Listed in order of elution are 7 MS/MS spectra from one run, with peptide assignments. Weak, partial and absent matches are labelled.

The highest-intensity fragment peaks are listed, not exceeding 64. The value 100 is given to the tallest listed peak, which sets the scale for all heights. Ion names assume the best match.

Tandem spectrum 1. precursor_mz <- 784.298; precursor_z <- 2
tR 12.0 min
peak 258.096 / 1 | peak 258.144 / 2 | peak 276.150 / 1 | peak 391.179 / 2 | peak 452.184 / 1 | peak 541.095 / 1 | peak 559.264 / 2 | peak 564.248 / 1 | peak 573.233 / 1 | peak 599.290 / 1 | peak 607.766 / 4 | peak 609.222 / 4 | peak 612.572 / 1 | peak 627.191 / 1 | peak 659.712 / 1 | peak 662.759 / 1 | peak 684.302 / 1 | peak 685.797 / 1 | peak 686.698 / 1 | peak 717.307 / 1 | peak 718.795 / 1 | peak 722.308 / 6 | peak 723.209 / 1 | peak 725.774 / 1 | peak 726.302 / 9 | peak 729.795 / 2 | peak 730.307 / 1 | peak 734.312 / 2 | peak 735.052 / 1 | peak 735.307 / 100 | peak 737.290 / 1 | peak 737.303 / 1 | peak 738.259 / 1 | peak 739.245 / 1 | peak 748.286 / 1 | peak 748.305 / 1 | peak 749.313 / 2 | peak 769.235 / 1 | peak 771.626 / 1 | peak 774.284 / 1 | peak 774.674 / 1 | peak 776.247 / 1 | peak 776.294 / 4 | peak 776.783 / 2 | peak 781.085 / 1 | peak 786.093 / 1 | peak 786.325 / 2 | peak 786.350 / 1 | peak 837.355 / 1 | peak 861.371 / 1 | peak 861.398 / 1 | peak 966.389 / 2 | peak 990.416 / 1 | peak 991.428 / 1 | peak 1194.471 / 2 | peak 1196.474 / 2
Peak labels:
ion	m/z
precursor-H3PO4 2+	735.307
b7-H3PO4	722.308
y11 2+	607.766
b6-H3PO4	609.222
y3	391.179
y2-H2O	258.144
b12-H3PO4	1194.471
y9 isotope	991.428
y8	861.398
y10 2+	564.248
y2	276.150
y9	990.416
y7	748.305
y7-H2O	730.307
Peptide call: GS[+79.9663]ESHELNEGGDEK - leaning; else GSES[+79.9663]HELNEGGDEK - doubtful
Localization is not certain.

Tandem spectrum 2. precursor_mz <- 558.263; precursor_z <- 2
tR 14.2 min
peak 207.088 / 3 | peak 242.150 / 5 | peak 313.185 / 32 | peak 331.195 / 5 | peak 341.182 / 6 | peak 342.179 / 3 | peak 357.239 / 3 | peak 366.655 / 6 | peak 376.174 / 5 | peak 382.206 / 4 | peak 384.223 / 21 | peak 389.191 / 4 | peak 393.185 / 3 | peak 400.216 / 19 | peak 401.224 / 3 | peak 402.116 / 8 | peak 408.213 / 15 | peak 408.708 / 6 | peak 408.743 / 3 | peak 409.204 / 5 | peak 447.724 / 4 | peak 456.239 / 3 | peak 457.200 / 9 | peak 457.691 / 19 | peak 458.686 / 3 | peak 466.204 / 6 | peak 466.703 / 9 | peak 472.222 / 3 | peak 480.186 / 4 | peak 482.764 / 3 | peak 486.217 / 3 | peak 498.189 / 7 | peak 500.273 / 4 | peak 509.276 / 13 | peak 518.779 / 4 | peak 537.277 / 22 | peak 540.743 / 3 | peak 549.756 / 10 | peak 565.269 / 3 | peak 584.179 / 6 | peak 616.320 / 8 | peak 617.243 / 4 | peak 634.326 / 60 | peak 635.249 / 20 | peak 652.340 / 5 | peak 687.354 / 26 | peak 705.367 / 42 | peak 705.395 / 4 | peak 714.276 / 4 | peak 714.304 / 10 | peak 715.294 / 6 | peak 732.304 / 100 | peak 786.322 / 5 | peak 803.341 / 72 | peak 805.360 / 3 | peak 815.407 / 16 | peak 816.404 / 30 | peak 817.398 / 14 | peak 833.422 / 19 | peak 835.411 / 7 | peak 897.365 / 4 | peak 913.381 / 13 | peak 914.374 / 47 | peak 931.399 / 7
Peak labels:
ion	m/z
y6	732.304
y7	803.341
y6-H3PO4	634.326
y8-NH3	914.374
y7-H3PO4	705.367
b3	313.185
b7-H3PO4	687.354
y5-H3PO4	537.277
b4	384.223
y5	635.249
y8-NH3 2+	457.691
y8-H3PO4	833.422
y4-H3PO4	400.216
precursor-H3PO4 2+	509.276
y8-H2O	913.381
precursor-NH3 2+	549.756
y8-H2O 2+	457.200
int. PHS[+79.9663]	402.116
y8	931.399
y4	498.189
y6 2+	366.655
y8 2+	466.204
int. LQ	242.150
y3	331.195
y7-NH3	786.322
y4-H2O	480.186
y5-H2O	617.243
Peptide call: ALQAPHS[+79.9663]PSK - confident
Calculated monoisotopic mass: 1114.5172 Da

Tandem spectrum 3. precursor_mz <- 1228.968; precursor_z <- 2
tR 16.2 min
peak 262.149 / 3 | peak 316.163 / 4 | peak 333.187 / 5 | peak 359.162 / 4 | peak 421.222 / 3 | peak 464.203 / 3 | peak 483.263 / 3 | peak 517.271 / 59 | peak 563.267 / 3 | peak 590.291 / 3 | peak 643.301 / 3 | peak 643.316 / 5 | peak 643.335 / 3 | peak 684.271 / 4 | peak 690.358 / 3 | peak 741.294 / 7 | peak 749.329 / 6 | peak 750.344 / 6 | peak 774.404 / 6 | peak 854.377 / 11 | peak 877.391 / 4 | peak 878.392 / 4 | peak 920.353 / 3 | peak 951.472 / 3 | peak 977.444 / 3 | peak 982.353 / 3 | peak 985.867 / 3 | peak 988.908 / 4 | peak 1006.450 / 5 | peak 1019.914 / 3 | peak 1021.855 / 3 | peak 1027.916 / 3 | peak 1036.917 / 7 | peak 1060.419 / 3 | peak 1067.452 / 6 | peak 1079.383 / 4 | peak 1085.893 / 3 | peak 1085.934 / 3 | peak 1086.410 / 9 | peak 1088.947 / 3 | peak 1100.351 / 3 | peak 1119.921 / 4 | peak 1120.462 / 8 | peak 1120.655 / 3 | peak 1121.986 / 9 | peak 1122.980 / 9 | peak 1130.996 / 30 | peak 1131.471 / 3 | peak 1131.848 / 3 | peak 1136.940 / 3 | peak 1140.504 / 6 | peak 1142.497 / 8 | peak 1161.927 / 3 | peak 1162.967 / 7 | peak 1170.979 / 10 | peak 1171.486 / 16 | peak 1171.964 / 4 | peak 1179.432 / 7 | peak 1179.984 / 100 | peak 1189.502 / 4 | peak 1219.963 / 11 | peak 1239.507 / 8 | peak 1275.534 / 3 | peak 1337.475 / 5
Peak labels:
ion	m/z
precursor-H3PO4 2+	1179.984
y5	517.271
precursor-H2O 2+	1219.963
y8	854.377
b10	1120.462
y13-H3PO4	1239.507
y20-H3PO4 2+	1036.917
y7	741.294
y11-H3PO4	1067.452
b7	749.329
y3	333.187
y13	1337.475
y7-H3PO4	643.316
b8 isotope	878.392
y6	684.271
y3-NH3	316.163
b8	877.391
y20 2+	1085.893
y2	262.149
Peptide call: GQTPNHNQQDGDS[+79.9663]GSLGS[+79.9663]PSASR - leaning; else GQTPNHNQQDGDSGS[+79.9663]LGS[+79.9663]PSASR - doubtful
Localization is not certain.

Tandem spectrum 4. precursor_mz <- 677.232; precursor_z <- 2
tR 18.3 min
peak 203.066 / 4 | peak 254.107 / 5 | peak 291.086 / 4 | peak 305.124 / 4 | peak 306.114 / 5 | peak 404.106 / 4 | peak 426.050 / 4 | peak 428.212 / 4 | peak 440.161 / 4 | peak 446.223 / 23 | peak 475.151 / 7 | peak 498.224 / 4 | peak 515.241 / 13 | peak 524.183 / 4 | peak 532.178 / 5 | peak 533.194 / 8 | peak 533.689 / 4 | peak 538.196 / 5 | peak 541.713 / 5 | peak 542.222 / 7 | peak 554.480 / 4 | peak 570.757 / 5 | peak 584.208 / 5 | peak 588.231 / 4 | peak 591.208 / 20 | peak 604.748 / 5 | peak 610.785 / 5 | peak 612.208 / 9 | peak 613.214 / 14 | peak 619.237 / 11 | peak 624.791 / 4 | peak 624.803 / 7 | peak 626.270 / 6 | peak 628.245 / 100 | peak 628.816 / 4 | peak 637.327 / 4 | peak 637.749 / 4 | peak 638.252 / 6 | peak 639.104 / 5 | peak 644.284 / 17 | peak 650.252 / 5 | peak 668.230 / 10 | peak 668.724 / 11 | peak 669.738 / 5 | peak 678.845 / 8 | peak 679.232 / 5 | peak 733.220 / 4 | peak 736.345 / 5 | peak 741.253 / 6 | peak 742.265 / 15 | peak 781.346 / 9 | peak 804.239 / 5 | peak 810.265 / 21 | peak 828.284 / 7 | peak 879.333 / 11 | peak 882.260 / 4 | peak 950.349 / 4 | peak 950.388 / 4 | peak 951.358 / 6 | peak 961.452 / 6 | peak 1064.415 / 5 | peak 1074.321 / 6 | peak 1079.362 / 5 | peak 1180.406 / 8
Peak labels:
ion	m/z
precursor-H3PO4 2+	628.245
y4	446.223
b7-H3PO4	810.265
y6-H3PO4	644.284
y6	742.265
y5	613.214
y5-H3PO4	515.241
precursor-NH3 2+	668.724
y7	879.333
precursor-H2O 2+	668.230
y7-H3PO4	781.346
b5	612.208
y9 2+	533.194
y10	1180.406
b4	475.151
b9-H2O	1074.321
b6	741.253
y10-H3PO4 2+	541.713
a5	584.208
int. SD	203.066
y7 2+	440.161
y8	950.349
b3	404.106
y4-H2O	428.212
y9-H2O 2+	524.183
Peptide call: [+42.0106]-MDDAHES[+79.9663]PSDK - fairly confident
Calculated monoisotopic mass: 1352.4592 Da
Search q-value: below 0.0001

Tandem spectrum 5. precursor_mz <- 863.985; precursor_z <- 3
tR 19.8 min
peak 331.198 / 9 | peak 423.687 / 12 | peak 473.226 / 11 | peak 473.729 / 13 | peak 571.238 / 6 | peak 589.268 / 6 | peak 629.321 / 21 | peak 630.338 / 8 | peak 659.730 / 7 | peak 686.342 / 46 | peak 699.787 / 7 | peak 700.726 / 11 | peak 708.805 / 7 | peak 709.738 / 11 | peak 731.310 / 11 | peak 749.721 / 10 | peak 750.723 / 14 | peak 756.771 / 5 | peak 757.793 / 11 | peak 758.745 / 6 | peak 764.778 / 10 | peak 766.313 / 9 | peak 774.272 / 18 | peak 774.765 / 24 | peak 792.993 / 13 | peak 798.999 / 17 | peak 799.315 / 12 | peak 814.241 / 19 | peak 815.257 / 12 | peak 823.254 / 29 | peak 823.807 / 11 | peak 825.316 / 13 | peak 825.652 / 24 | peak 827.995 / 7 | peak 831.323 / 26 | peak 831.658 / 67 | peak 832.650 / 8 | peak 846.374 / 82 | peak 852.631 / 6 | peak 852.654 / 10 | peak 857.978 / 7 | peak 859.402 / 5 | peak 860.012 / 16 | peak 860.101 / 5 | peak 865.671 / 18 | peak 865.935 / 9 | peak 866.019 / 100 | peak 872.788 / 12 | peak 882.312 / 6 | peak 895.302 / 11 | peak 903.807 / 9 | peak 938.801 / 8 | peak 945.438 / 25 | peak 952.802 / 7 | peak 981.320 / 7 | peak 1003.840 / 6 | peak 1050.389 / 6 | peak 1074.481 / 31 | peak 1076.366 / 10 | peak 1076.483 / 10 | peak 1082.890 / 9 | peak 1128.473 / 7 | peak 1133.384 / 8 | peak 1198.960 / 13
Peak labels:
ion	m/z
y8	846.374
precursor-H3PO4 3+ isotope	831.658
y7	686.342
y10	1074.481
b14 2+	823.254
precursor-H3PO4 3+	831.323
y9	945.438
y6	629.321
b14-H2O 2+	814.241
b14-H3PO4 2+	774.272
y9 2+ isotope	473.729
b15 2+	872.788
b7-H2O	815.257
y8 2+	423.687
y9 2+	473.226
b13-H3PO4 2+	709.738
y14 2+	757.793
b15-H3PO4 2+	823.807
b13-H2O 2+	749.721
b9	1076.366
b16-H3PO4 2+	903.807
y3	331.198
b10	1133.384
precursor-H2O 3+	857.978
b17 2+	981.320
b16 2+	952.802
y14-H3PO4 2+	708.805
b13 2+	758.745
Peptide call: HT[+79.9663]PNTSDNEGS[+79.9663]DTEVC[+57.0215]GPNSPSK - tentative; else HTPNTS[+79.9663]DNEGS[+79.9663]DTEVC[+57.0215]GPNSPSK - doubtful; else HTPNT[+79.9663]SDNEGS[+79.9663]DTEVC[+57.0215]GPNSPSK - doubtful
Localization is not certain.

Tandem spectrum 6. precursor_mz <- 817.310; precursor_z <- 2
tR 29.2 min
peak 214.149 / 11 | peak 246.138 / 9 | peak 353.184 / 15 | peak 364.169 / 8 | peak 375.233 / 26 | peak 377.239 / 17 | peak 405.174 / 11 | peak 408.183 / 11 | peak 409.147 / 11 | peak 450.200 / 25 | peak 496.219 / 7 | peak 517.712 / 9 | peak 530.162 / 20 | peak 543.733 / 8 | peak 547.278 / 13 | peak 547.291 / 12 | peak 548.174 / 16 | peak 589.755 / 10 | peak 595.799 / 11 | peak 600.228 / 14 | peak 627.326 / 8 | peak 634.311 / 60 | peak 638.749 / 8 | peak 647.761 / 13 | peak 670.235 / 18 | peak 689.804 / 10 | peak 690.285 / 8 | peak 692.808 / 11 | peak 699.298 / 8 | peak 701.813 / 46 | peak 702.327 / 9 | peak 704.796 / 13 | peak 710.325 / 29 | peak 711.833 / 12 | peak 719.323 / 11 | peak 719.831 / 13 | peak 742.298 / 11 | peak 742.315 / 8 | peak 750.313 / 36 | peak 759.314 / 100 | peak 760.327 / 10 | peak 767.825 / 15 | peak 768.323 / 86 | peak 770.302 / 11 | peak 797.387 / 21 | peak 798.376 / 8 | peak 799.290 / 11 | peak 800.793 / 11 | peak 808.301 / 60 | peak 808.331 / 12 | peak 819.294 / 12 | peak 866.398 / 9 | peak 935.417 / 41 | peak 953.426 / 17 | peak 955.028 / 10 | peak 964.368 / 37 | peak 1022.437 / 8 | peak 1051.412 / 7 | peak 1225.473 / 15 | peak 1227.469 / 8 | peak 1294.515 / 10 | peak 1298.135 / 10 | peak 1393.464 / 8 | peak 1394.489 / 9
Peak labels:
ion	m/z
precursor-H3PO4 2+	768.323
y6	634.311
precursor-H2O 2+	808.301
y8	964.368
y3	375.233
y7	797.387
b6	670.235
y9-H3PO4	953.426
y11	1225.473
y12-H3PO4 2+	647.761
y5	547.278
b3	409.147
y12-H3PO4	1294.515
y8-H3PO4	866.398
y9	1051.412
Peptide call: QLS[+79.9663]SSSS[+79.9663]YSGDISR - fairly confident; else QLS[+79.9663]SSS[+79.9663]SYSGDISR - doubtful
Localization is not certain.
Calculated monoisotopic mass: 1632.6070 Da
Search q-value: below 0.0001

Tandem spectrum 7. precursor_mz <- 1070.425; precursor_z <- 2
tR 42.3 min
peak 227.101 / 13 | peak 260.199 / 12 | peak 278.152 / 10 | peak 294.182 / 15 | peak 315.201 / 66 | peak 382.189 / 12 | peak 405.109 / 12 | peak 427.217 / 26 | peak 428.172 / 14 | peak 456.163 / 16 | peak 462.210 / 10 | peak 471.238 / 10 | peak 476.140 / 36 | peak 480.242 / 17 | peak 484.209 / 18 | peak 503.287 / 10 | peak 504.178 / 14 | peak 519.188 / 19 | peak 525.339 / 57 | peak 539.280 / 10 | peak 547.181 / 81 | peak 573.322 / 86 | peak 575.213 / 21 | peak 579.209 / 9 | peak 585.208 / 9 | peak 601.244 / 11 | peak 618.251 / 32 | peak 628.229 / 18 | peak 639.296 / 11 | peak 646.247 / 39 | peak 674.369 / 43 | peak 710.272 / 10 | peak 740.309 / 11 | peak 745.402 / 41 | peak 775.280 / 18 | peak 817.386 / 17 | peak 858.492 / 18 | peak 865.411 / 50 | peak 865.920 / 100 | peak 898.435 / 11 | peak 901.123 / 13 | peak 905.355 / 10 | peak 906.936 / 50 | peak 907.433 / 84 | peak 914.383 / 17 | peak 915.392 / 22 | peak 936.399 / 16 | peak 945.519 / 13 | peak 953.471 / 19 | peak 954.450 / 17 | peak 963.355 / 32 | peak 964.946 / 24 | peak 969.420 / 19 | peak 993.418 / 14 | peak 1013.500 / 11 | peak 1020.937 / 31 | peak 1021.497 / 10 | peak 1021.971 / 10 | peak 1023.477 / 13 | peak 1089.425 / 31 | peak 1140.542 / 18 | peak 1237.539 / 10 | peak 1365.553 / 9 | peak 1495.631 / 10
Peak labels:
ion	m/z
b5	547.181
y3	315.201
y5	525.339
b6	646.247
int. ADC[+57.0215]E	476.140
a6	618.251
b9	1089.425
a5	519.188
y9-H3PO4	953.471
b7	775.280
b6-H2O	628.229
y8	936.399
int. DC[+57.0215]E	405.109
y11	1365.553
Peptide call: AADC[+57.0215]EVEQWDS[+79.9663]DEPIPAK - fairly confident
Calculated monoisotopic mass: 2138.8504 Da
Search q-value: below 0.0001

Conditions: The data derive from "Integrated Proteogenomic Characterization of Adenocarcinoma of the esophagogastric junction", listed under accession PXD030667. Material from Homo sapiens was analysed. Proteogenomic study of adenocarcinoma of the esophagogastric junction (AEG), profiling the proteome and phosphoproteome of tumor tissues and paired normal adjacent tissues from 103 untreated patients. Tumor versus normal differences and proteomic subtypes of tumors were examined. Enzyme: trypsin. Instrument used: autoflex.